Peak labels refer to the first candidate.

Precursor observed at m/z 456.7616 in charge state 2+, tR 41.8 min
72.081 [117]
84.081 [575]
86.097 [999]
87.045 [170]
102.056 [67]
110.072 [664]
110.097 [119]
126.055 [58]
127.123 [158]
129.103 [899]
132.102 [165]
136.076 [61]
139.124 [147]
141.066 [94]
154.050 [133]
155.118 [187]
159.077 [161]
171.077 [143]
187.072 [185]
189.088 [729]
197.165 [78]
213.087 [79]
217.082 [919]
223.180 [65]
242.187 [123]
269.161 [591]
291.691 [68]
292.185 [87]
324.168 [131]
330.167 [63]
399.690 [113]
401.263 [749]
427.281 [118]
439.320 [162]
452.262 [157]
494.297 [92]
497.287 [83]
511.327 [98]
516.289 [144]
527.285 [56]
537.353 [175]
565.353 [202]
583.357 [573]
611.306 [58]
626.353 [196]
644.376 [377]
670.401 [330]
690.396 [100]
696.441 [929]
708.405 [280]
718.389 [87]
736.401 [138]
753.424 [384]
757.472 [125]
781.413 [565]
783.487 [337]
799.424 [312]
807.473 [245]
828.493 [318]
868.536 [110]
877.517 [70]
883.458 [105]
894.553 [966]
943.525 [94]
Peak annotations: 86.097 imm L/I; 696.441 y6; 217.082 b2; 189.088 a2; 110.072 imm H; 269.161 y2; 84.081 imm K-NH3; 583.357 y5; 807.473 y7-H2O; 626.353 b6-H2O; 132.102 y1; 452.262 internal-KSVH; 324.168 internal-SVH; 242.187 internal-LK; 72.081 imm V; 292.185 y5²⁺; 102.056 imm E; 330.167 b3; 527.285 b5-H2O
Assignment: SELKSVHI - 0.95
Modified residues: none | Calculated monoisotopic mass: 911.5076 Da | Share of listed intensity explained: 44% | Species: Homo sapiens | Measured neutral mass: 911.509 Da | Stretches of unproven order: S1-E2, K4-V6

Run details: In terms of species, the sample is from Homo sapiens. Recorded for this sample: extract: MHC class I immunoprecipitated peptides. No protease was used to prepare these peptides. The experiment used orbitrap as its mass spectrometer.